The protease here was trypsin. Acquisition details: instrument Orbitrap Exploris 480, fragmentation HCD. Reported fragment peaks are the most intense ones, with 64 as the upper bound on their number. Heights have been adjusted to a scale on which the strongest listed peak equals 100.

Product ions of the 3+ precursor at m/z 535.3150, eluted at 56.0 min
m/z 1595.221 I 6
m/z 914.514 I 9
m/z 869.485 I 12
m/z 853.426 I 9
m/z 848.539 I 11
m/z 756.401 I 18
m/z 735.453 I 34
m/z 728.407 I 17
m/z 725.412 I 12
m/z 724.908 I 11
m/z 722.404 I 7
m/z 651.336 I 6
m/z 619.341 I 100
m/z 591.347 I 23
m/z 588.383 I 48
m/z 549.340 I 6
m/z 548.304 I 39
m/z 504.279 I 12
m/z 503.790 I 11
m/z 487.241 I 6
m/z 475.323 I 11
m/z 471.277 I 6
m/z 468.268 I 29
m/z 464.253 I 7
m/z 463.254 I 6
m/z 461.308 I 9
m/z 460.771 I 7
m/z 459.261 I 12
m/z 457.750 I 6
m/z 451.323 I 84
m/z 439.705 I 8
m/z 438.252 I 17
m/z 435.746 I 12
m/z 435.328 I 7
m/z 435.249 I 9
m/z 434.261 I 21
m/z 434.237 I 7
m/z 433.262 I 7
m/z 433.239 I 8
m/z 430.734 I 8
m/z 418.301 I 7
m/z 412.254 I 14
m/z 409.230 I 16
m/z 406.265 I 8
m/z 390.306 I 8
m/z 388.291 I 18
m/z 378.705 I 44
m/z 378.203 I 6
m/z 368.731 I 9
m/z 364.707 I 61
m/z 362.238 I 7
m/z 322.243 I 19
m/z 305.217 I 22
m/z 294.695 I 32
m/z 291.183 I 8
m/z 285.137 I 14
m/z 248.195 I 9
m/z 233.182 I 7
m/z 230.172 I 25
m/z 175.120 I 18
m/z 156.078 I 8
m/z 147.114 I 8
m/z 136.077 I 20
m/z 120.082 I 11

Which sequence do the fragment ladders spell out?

Precursor: m/z 535.3150; charge: 3+; neutral mass: 1602.923 Da.

y ladder as read from the C-terminus, with water plus a proton (19.018) as the base:
y1 451.323: +432.305 = K(+304.21)
y2 588.383: +137.060 = H
y3 735.453: +147.070 = F
y4 848.539: +113.086 = L/I
The whole peptide (MH+) lies 755.39 above the last y ion, matching a gap (residues unknown)

From a start of one proton (1.007), the b ions read from the N-terminal end:
b1 434.261: +433.254 = E with the terminal +304.21
b2 548.304: +114.043 = N
b3 619.341: +71.037 = A
b4 756.401: +137.060 = H
b5 869.485: +113.084 = L/I
Beyond the last b ion, up to the whole peptide (MH+, less water): 716.43 = a gap (residues unknown)

The matching sequence is [TMTpro]-ENAHLFHK[TMTpro], which has a calculated mass of 1602.913 Da. The steps do not tell L from I, so the letters chosen there are not shown by the ladders.

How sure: very strong
Identified fragments: imm(F) at 120.082 | FH internal at 285.137 | y2(2+) at 294.695 | tag ion at 305.217 | b4(2+) at 378.705 | a1 at 406.265 | b1 at 434.261 | b5(2+) at 435.249 | y1 at 451.323 | b2 at 548.304 | y2 at 588.383 | a3 at 591.347 | b3 at 619.341 | a4 at 728.407 | y3 at 735.453 | b4 at 756.401 | y4 at 848.539 | b5 at 869.485